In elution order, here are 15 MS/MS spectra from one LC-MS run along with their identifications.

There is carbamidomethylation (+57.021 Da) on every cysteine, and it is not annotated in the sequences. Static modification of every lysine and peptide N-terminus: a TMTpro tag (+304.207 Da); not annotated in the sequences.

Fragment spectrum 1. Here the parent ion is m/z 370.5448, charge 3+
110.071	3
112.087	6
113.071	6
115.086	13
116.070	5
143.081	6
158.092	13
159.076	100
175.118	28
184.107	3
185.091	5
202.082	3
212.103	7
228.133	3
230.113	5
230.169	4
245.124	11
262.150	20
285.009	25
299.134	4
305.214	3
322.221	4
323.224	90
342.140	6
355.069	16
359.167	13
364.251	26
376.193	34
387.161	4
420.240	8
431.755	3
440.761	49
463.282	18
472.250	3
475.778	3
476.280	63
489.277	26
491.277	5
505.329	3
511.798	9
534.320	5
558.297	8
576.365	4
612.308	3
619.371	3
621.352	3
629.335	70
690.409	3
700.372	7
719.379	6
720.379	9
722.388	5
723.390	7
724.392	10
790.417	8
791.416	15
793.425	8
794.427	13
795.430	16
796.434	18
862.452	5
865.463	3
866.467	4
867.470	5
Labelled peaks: 112.087 -> imm(R-NH3), 158.092 -> y1-NH3, 175.118 -> y1, 212.103 -> int AAS-H2O, 230.113 -> int AAS, 245.124 -> y2-NH3, 262.150 -> y2, 305.214 -> whole tag, 359.167 -> y3-NH3, 364.251 -> a1, 376.193 -> y3, 463.282 -> b2, 472.250 -> y4-NH3, 489.277 -> y4, 534.320 -> b3, 558.297 -> y5-H2O, 621.352 -> b4, 629.335 -> y6-H2O, 700.372 -> y7-H2O
Assignment: SAASLNSR (prob. 0.99)

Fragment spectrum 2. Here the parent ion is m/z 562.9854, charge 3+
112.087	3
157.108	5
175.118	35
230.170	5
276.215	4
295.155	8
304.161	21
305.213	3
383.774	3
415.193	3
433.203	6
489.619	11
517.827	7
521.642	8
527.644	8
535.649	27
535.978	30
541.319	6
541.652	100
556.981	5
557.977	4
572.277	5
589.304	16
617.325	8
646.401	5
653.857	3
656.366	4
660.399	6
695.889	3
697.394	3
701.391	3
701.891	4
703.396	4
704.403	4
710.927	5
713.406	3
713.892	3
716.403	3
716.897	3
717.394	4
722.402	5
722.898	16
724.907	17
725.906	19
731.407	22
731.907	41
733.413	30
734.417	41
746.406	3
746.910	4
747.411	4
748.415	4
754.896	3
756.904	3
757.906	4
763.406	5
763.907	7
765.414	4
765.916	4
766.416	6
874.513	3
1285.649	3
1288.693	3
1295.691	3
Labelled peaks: 112.087 -> imm(R-NH3), 157.108 -> y1-H2O, 175.118 -> y1, 295.155 -> y4²⁺, 304.161 -> y2, 305.213 -> whole tag, 415.193 -> y3-H2O, 433.203 -> y3, 541.652 -> precursor-CH4SO³⁺, 556.981 -> precursor-H2O³⁺, 572.277 -> y4-NH3, 589.304 -> y4
Assignment: M[Oxidation]KVDREER (prob. 0.98)

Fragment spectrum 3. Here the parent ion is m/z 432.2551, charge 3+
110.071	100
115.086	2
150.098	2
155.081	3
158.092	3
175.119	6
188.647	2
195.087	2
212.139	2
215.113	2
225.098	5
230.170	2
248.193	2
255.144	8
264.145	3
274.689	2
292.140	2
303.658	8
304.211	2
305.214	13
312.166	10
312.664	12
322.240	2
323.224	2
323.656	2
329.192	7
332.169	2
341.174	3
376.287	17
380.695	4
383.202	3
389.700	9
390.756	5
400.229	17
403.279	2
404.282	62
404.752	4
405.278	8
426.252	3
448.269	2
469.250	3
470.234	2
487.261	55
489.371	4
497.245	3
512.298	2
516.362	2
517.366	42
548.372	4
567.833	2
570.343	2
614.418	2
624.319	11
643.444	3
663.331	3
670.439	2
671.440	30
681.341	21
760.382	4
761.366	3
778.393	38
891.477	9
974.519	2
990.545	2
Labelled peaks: 110.071 -> imm(H), 155.081 -> int PG, 158.092 -> y1-NH3, 175.119 -> y1, 195.087 -> int GH, 225.098 -> int HS, 255.144 -> y2-NH3, 292.140 -> int PGH, 303.658 -> y6-H2O²⁺, 305.214 -> whole tag, 312.166 -> y3-NH3, 312.664 -> y6²⁺, 329.192 -> y3, 332.169 -> y7-H2O²⁺, 341.174 -> y7²⁺, 376.287 -> a1, 380.695 -> y8-H2O²⁺, 383.202 -> y4-NH3, 389.700 -> y8²⁺, 400.229 -> y4, 404.282 -> b1, 404.752 -> b5²⁺, 426.252 -> precursor-H2O³⁺, 448.269 -> b6²⁺, 469.250 -> y5-H2O, 470.234 -> y5-NH3, 487.261 -> y5, 489.371 -> a2, 512.298 -> b8²⁺, 517.366 -> b2, 614.418 -> b3, 624.319 -> y6, 643.444 -> a4, 663.331 -> y7-H2O, 671.440 -> b4, 681.341 -> y7, 760.382 -> y8-H2O, 761.366 -> y8-NH3, 778.393 -> y8, 891.477 -> y9
Assignment: VLPGHSAGPR (prob. 0.99)

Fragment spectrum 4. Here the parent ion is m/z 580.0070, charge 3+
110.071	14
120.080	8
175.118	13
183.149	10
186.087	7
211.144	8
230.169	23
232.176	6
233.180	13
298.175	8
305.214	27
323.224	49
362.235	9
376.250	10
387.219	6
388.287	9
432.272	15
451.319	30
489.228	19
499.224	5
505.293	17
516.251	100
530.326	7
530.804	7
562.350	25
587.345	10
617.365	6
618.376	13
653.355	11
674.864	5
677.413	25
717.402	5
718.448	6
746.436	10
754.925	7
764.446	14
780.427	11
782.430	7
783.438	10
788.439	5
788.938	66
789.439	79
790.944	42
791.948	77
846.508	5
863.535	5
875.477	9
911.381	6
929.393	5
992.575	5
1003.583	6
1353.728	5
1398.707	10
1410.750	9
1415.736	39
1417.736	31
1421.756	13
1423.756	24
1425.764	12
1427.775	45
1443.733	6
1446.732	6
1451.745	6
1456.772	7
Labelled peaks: 305.214 -> whole tag, 376.250 -> b1, 432.272 -> y5²⁺, 451.319 -> y1, 505.293 -> b2, 562.350 -> y2-NH3, 617.365 -> y8²⁺, 618.376 -> b3, 718.448 -> y3-NH3, 746.436 -> b4, 846.508 -> y5-NH3, 863.535 -> y5, 875.477 -> b5, 992.575 -> y6
Assignment: AELQEGARQK (prob. 0.90)

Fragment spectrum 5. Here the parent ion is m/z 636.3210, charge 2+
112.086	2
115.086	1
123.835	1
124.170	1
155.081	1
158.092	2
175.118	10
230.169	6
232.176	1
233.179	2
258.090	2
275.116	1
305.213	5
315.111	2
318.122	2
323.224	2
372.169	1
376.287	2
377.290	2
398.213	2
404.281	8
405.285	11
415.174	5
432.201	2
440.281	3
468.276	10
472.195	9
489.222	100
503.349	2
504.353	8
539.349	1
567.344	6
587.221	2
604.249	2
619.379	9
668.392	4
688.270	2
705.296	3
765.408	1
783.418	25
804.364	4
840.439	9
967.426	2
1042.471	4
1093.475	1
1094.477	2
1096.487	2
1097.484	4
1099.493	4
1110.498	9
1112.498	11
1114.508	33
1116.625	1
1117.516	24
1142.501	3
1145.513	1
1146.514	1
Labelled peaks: 112.086 -> imm(R-NH3), 155.081 -> int GP, 158.092 -> y1-NH3, 175.118 -> y1, 258.090 -> int PC, 305.213 -> whole tag, 315.111 -> int GPC, 318.122 -> y2-NH3, 415.174 -> y3-NH3, 432.201 -> y3, 440.281 -> a1, 468.276 -> b1, 472.195 -> y4-NH3, 489.222 -> y4, 539.349 -> a2, 567.344 -> b2, 587.221 -> y5-NH3, 604.249 -> y5, 668.392 -> b3, 688.270 -> y6-NH3, 705.296 -> y6, 765.408 -> b4-H2O, 783.418 -> b4, 804.364 -> y7, 840.439 -> b5
Assignment: YVTDGPCR (prob. 0.99)

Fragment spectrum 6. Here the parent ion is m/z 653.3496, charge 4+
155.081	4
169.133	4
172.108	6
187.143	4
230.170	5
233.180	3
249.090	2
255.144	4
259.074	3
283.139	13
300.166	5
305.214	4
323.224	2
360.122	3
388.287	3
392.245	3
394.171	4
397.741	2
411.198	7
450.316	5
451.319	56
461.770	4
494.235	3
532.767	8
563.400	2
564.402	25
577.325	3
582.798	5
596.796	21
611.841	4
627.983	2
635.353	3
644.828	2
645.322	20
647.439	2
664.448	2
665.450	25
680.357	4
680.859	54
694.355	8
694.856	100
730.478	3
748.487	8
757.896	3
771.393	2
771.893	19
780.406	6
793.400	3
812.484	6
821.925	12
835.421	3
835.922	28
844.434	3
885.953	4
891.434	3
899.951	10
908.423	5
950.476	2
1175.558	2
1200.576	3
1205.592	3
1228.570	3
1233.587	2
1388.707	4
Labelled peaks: 155.081 -> int PG, 249.090 -> int M[Oxidation]T, 283.139 -> int PGQ, 305.214 -> whole tag, 392.245 -> b1, 397.741 -> y4-H2O²⁺, 411.198 -> int PGQQ, 451.319 -> y1, 461.770 -> y5-H2O²⁺, 532.767 -> b7²⁺, 564.402 -> y2, 577.325 -> b3, 596.796 -> b8²⁺, 611.841 -> y8²⁺, 645.322 -> b9²⁺, 647.439 -> y3-H2O, 665.450 -> y3, 694.856 -> b10²⁺, 748.487 -> y4-CH4SO, 771.893 -> b12²⁺, 793.400 -> b5, 812.484 -> y4, 835.922 -> b13²⁺, 891.434 -> b14-NH3²⁺, 899.951 -> b14²⁺, 908.423 -> b6, 1175.558 -> b8-NH3, 1388.707 -> b10
Assignment: SGQSEDRQPVPGQQM[Oxidation]TLK (prob. 0.99)

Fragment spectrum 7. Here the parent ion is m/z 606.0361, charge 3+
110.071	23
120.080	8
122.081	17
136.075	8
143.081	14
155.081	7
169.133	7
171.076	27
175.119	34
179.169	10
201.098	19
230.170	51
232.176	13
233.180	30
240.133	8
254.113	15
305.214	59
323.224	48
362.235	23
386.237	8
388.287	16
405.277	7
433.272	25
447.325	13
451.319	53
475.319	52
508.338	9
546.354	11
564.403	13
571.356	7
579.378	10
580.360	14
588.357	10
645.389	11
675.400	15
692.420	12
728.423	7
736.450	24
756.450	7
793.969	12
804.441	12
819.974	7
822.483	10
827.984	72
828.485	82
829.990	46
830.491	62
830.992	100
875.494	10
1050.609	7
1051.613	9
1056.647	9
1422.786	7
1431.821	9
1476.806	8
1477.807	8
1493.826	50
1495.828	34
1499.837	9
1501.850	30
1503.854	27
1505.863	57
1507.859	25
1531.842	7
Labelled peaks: 305.214 -> whole tag, 405.277 -> a1, 433.272 -> b1, 451.319 -> y1, 546.354 -> b2, 571.356 -> y4²⁺, 580.360 -> y2, 675.400 -> b3, 692.420 -> y6²⁺, 804.441 -> b4
Assignment: QLEEKEK (prob. 0.90)

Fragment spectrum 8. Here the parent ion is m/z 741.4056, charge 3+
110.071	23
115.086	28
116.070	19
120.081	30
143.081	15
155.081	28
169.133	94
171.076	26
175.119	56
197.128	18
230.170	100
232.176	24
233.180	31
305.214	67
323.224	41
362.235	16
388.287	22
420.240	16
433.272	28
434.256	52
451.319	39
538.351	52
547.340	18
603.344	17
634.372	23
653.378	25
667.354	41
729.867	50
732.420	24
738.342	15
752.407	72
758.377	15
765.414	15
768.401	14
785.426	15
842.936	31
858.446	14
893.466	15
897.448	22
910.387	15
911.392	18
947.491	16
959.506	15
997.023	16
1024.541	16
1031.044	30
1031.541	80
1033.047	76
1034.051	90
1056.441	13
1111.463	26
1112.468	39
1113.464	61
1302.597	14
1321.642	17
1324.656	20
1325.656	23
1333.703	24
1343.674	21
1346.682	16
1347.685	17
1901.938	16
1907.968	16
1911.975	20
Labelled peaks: 305.214 -> whole tag, 434.256 -> b1, 451.319 -> y1, 538.351 -> y2, 547.340 -> b2, 634.372 -> b3, 653.378 -> y3, 765.414 -> b4, 768.401 -> y4, 785.426 -> b8²⁺, 842.936 -> b9²⁺, 893.466 -> b5, 897.448 -> y5
Assignment: EISMQKEDDSK (prob. 0.99)

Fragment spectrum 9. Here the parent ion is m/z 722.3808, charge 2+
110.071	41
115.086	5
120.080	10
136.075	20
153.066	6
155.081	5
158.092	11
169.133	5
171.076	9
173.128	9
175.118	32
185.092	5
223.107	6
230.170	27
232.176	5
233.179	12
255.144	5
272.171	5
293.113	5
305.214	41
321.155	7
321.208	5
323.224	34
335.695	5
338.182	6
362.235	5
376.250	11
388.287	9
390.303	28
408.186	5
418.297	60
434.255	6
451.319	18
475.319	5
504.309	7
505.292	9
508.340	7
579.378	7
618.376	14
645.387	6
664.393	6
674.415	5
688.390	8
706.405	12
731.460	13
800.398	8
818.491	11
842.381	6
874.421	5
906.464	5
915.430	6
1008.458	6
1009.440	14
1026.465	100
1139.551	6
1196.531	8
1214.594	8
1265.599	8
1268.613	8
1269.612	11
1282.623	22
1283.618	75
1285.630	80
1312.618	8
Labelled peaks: 136.075 -> imm(Y), 158.092 -> y1-NH3, 175.118 -> y1, 305.214 -> whole tag, 321.155 -> y2-NH3, 338.182 -> y2, 390.303 -> a1, 408.186 -> y3-NH3, 418.297 -> b1, 842.381 -> y7, 906.464 -> b6, 1008.458 -> y9-H2O, 1009.440 -> y9-NH3, 1026.465 -> y9
Assignment: LPSGCSLSYR (prob. 0.99)

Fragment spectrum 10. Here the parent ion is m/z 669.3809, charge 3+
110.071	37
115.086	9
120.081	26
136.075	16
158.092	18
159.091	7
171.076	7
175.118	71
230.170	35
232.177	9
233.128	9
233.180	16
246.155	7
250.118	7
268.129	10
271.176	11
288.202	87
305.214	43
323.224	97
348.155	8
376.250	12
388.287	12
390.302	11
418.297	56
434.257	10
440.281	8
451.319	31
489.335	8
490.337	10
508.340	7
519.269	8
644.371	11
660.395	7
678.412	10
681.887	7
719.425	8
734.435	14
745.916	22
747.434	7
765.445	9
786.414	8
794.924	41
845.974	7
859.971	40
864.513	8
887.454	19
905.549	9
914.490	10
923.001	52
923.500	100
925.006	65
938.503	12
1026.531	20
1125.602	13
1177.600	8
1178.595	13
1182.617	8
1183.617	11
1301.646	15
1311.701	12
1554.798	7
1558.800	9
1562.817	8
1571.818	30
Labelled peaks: 136.075 -> imm(Y), 158.092 -> y1-NH3, 175.118 -> y1, 271.176 -> y2-NH3, 288.202 -> y2, 305.214 -> whole tag, 348.155 -> int PYS, 390.302 -> a1, 418.297 -> b1, 644.371 -> y5, 678.412 -> b3, 681.887 -> b9²⁺, 745.916 -> b10²⁺, 747.434 -> b4-H2O, 765.445 -> b4, 786.414 -> y13-NH3²⁺, 794.924 -> y13²⁺, 859.971 -> b12²⁺, 864.513 -> b5, 887.454 -> y7, 1026.531 -> y8-NH3, 1125.602 -> y9-NH3, 1311.701 -> y11-NH3, 1571.818 -> y13-NH3
Assignment: LPYSVVRNEQVEIR (prob. 0.99)

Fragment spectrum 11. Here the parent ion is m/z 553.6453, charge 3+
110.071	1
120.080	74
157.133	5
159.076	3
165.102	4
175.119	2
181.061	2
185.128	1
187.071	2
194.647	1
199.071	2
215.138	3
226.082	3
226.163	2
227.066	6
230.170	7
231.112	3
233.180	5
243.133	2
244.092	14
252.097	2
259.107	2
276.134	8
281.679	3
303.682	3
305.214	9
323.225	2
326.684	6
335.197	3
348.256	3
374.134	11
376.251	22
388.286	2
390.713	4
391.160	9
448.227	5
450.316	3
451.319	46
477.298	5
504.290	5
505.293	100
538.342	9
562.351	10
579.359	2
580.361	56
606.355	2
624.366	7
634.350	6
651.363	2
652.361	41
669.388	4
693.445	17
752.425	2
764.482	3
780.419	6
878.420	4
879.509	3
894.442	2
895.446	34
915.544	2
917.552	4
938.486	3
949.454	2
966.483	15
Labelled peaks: 120.080 -> imm(F), 157.133 -> int AL-CO, 159.076 -> int DA-CO, 185.128 -> int AL, 187.071 -> int DA, 215.138 -> int LE-CO, 226.163 -> y1²⁺, 243.133 -> int LE, 244.092 -> int QD, 276.134 -> int FQ, 281.679 -> y2-H2O²⁺, 305.214 -> whole tag, 348.256 -> a1, 376.251 -> b1, 391.160 -> int FQD, 451.319 -> y1, 477.298 -> a2, 504.290 -> y6²⁺, 505.293 -> b2, 562.351 -> y2-H2O, 580.361 -> y2, 624.366 -> a3, 634.350 -> b3-H2O, 652.361 -> b3, 693.445 -> y3, 752.425 -> a4, 764.482 -> y4, 780.419 -> b4, 878.420 -> b5-NH3, 879.509 -> y5, 895.446 -> b5, 938.486 -> a6, 949.454 -> b6-NH3, 966.483 -> b6
Assignment: AEFQDALEK (prob. 0.99)

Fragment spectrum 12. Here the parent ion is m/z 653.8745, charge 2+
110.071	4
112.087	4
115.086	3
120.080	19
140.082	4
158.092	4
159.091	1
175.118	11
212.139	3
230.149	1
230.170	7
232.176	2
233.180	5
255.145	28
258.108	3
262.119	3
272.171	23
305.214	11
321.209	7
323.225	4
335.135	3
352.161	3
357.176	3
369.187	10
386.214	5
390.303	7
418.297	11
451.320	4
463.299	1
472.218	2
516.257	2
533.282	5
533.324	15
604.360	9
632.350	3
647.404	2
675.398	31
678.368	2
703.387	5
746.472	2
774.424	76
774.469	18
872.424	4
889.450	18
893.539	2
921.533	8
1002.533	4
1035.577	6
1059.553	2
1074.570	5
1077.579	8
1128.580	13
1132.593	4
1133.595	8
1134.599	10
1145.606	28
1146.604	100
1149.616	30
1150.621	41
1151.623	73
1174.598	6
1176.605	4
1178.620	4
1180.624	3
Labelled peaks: 112.087 -> imm(R-NH3), 120.080 -> imm(F), 158.092 -> y1-NH3, 175.118 -> y1, 255.145 -> y2-NH3, 258.108 -> int DAA, 262.119 -> int FN, 272.171 -> y2, 305.214 -> whole tag, 357.176 -> int DAAV, 369.187 -> y3-NH3, 386.214 -> y3, 390.303 -> a1, 418.297 -> b1, 516.257 -> y4-NH3, 533.282 -> y4, 533.324 -> b2, 604.360 -> b3, 632.350 -> y5, 647.404 -> a4, 675.398 -> b4, 703.387 -> y6, 746.472 -> a5, 774.424 -> y7, 774.469 -> b5, 872.424 -> y8-NH3, 889.450 -> y8, 893.539 -> a6, 921.533 -> b6, 1035.577 -> b7
Assignment: IDAAVFNPR (prob. 0.99)

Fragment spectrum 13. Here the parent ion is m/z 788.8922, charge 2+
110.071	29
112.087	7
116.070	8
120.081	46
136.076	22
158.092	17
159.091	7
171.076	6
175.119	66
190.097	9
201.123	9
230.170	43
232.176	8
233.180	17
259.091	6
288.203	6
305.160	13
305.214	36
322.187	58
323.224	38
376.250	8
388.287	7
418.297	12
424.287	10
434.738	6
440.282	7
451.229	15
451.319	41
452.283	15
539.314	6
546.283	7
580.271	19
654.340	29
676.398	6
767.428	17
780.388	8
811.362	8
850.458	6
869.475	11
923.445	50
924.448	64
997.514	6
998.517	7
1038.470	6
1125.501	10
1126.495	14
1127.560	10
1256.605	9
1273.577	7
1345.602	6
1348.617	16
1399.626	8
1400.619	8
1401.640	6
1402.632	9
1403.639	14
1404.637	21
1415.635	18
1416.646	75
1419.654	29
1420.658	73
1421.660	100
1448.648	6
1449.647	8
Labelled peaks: 112.087 -> imm(R-NH3), 120.081 -> imm(F), 158.092 -> y1-NH3, 175.119 -> y1, 305.160 -> y2-NH3, 305.214 -> whole tag, 322.187 -> y2, 424.287 -> a1, 451.229 -> y3, 452.283 -> b1, 539.314 -> b2, 580.271 -> y4, 654.340 -> b3, 767.428 -> b4, 850.458 -> b5-H2O, 923.445 -> y7, 997.514 -> b6, 998.517 -> b6 isotope, 1038.470 -> y8, 1125.501 -> y9, 1126.495 -> y9 isotope
Assignment: FSDLTEEEFR (prob. 0.99)

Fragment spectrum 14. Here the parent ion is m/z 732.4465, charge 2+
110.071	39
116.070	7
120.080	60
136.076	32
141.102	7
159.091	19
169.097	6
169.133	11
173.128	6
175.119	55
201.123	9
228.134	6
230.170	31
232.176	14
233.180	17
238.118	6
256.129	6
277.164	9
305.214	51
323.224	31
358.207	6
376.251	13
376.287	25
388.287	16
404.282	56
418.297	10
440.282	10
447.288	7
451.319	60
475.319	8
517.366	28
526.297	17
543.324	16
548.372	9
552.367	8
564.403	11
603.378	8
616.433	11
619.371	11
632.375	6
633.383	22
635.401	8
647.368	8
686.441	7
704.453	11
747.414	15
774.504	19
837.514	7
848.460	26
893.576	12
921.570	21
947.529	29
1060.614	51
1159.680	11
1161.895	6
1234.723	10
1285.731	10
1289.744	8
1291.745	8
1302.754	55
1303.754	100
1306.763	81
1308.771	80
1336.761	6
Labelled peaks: 120.080 -> imm(F), 175.119 -> y1, 238.118 -> int PAS-H2O, 256.129 -> int PAS, 305.214 -> whole tag, 358.207 -> y3-NH3, 376.287 -> a1, 404.282 -> b1, 517.366 -> b2, 526.297 -> y5-NH3, 543.324 -> y5, 616.433 -> b3, 747.414 -> y7, 774.504 -> b5, 848.460 -> y8, 893.576 -> a6, 921.570 -> b6, 947.529 -> y9, 1060.614 -> y10
Assignment: VLVTGFPASLR (prob. 0.99)

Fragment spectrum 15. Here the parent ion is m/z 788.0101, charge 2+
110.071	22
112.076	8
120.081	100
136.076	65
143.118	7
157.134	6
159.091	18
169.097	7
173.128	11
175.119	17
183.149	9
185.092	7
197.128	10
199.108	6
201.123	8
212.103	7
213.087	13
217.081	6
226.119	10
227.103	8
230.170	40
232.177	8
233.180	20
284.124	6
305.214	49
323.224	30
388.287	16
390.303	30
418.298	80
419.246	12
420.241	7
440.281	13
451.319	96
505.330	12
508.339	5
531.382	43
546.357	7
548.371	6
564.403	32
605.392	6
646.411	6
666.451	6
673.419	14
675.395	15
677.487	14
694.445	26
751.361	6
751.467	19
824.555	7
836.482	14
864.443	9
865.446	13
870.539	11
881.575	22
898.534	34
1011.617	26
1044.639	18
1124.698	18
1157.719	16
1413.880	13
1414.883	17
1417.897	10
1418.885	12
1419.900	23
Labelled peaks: 120.081 -> imm(F), 136.076 -> imm(Y), 305.214 -> whole tag, 390.303 -> a1, 418.298 -> b1, 451.319 -> y1, 531.382 -> b2, 564.403 -> y2, 666.451 -> a3, 677.487 -> y3, 694.445 -> b3, 751.467 -> b4, 824.555 -> y4, 870.539 -> a5, 881.575 -> y5, 898.534 -> b5, 1011.617 -> b6, 1044.639 -> y6, 1124.698 -> b7, 1157.719 -> y7
Assignment: LLYGFLIK (prob. 0.99)

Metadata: The sample under study is from Homo sapiens. The proteins underwent trypsin digestion. Instrument: Orbitrap Exploris 480; fragmentation: HCD.